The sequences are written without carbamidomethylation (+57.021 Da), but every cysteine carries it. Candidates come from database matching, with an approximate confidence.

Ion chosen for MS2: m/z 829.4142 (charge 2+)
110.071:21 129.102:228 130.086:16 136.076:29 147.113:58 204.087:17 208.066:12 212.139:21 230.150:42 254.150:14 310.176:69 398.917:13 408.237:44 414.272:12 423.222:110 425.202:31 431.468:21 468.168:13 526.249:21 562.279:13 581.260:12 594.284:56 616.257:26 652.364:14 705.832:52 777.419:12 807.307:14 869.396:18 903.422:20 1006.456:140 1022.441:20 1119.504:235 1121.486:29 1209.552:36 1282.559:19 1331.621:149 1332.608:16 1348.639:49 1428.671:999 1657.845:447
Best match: TKPPLDHNASATDYK
Assignment confidence: 0.99
Close rivals: none found
Modified residues: none | Molecular formula: C72H112N20O25 | Monoisotopic mass: 1656.8107 Da | Matched intensity: 66% | Bonds covered: 9 of 14 | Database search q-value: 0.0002 | Protein: Supervillin (SVIL, O95425) | Protein positions: 896-910 | Taxon: Homo sapiens
Peak labels:
| m/z | ion |
|---|---|
| 147.113 | y1 |
| 310.176 | y2 |
| 425.202 | y3 |
| 526.249 | y4 |
| 869.396 | y8 |
| 1006.456 | y9 |
| 1121.486 | y10 |
| 1331.621 | y12 |
| 1428.671 | y13 |
| 230.150 | b2 |
| 652.364 | b6 |
| 1348.639 | b13 |
| 129.102 | y1-H2O |
| 130.086 | y1-NH3 |
| 705.832 | y13-H2O^2 |
| 212.139 | b2-H2O |
| 423.222 | int(PPLD) |
| 110.071 | imm. H |
| 136.076 | imm. Y |

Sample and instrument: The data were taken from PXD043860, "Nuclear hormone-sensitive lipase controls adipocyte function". The sample material stems from Homo sapiens. Protein digestion was performed with trypsin. MS instrument: Q Exactive. Fragment peaks have been charge-reduced to 1+ wherever their charge could be determined.